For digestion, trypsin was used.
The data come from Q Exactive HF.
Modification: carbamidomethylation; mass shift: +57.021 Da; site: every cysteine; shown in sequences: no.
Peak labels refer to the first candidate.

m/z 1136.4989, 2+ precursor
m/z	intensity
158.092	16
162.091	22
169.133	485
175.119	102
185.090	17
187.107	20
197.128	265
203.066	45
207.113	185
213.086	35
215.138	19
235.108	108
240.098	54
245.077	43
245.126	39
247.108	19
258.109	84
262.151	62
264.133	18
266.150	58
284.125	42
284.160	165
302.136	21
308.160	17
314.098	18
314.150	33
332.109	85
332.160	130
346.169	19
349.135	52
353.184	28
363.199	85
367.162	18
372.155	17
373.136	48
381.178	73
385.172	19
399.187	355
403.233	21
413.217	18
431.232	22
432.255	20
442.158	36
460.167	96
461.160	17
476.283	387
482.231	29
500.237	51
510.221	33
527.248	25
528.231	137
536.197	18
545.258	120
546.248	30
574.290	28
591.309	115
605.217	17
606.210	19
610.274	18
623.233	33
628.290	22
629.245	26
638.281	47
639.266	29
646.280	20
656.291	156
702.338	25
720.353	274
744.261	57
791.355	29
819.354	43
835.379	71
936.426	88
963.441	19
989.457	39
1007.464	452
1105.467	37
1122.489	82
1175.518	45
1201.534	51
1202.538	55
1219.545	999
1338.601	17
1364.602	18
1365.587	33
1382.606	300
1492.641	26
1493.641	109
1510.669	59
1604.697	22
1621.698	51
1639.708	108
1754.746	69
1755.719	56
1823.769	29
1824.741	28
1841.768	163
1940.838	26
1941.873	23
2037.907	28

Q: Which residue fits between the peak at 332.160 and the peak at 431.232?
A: Spacing 99.072 -> valine (V), residue mass 99.068.

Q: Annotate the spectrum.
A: y1 +R = 175.119 | y2 +S = 262.151 | y3 +T = 363.199 | y4 +L = 476.283 | y5 +D = 591.309 | y6 +E = 720.353 | y7 +D = 835.379 | y8 +T = 936.426 | y9 +A = 1007.464 | y10 +D = 1122.489 | y11 +P = 1219.545 | y11 2+ = 610.274 | y12 +Y = 1382.606 | y13 +Q = 1510.669 | y14 +E = 1639.708 | y15 +D = 1754.746 | y16 +S = 1841.768 | y17 +V = 1940.838 | b2 +SF = 235.108 | b3 +P = 332.160 | b4 +V = 431.232 | y1-NH3 = 158.092 | y2-NH3 = 245.126 | y3-NH3 = 346.169 | y6-H2O = 702.338 | y9-H2O = 989.457 | y10-NH3 = 1105.467 | y11-H2O = 1201.534 | y12-H2O = 1364.602 | y12-NH3 = 1365.587 | y13-NH3 = 1493.641 | y14-H2O = 1621.698 | y16-H2O = 1823.769 | y16-NH3 = 1824.741 | b3-H2O = 314.150 | b4-H2O = 413.217 | a2 = 207.113 | a4 = 403.233 | internal PV-CO = 169.133 | internal PD-CO = 185.090 | internal VS = 187.107 | internal PV = 197.128 | internal SD = 203.066 | internal PD = 213.086 | internal LT = 215.138 | internal EQ-H2O = 240.098 | internal DE = 245.077 | internal EQ = 258.109 | internal PVS-H2O = 266.150 | internal PDA = 284.125 | internal PVS = 284.160 | internal VSD = 302.136 | internal SDE-H2O = 314.098 | internal SDE = 332.109 | internal DEQ = 373.136 | internal PDAT = 385.172 | internal PVSD = 399.187 | internal SDEQ = 460.167 | internal PVSDE = 528.231 | internal DEQY = 536.197 | internal PDATDE = 629.245 | internal PVSDEQ = 656.291 | y11-H2O isotope = 1202.538

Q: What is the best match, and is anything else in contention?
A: SFPVSDEQYPDATDEDLTSR, 0.99

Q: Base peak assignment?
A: The peak at m/z 1219.545 is y11: the last 11 residues (PDATDEDLTSR), charge 1+.

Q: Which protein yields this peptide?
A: Osteopontin (Spp1, P08721, Rattus norvegicus), residues 158 to 177.